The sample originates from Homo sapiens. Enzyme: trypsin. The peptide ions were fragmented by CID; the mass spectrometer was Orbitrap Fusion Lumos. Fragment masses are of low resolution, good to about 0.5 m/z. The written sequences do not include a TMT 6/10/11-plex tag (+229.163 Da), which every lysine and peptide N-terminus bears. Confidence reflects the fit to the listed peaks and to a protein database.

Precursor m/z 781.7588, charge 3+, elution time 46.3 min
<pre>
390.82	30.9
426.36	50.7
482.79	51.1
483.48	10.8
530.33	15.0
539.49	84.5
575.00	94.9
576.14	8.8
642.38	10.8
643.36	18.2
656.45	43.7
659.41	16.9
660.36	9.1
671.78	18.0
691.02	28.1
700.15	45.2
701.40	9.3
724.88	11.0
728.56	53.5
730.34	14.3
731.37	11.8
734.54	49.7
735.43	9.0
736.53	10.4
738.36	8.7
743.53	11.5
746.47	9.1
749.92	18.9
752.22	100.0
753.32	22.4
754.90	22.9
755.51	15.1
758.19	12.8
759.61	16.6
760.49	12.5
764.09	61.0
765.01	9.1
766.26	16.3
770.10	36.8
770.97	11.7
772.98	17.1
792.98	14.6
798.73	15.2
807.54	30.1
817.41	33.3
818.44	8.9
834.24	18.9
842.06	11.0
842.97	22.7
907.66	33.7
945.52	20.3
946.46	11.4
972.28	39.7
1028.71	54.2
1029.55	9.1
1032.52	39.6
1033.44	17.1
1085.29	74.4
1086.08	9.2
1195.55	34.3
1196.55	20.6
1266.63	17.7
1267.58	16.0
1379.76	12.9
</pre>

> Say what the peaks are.
390.82 [b5++] | 426.36 [b6++] | 482.79 [b7++] | 530.33 [y4+] | 539.49 [b8++] | 575.00 [b9++] | 642.38 [y5-NH3+] | 643.36 [b4+] | 656.45 [b10++] | 659.41 [y5+] | 660.36 [y5+ isotope] | 700.15 [b11++] | 730.34 [y6+] | 754.90 [b12-H2O++] | 764.09 [b12++] | 807.54 [b13++] | 817.41 [y7+] | 818.44 [y7+ isotope] | 842.97 [b14++] | 907.66 [b15++] | 945.52 [y8+] | 972.28 [b16++] | 1028.71 [b17++] | 1032.52 [y9+] | 1033.44 [y9+ isotope] | 1085.29 [b18++] | 1195.55 [y10+] | 1196.55 [y10+ isotope] | 1266.63 [y11+] | 1267.58 [y11+ isotope] | 1379.76 [y12+]

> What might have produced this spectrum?
QDAVHAILAYSQSAEELLR
P(correct): 0.99

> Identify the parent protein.
Uncharacterized protein C3orf38 (C3orf38, Q5JPI3), residues 44 to 62.

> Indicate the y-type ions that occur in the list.
y4, y5, y6, y7, y8, y9, y10, y11 and y12.

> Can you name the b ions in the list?
b4, b5, b6, b7, b8, b9, b10, b11, b12, b13, b14, b15, b16, b17 and b18.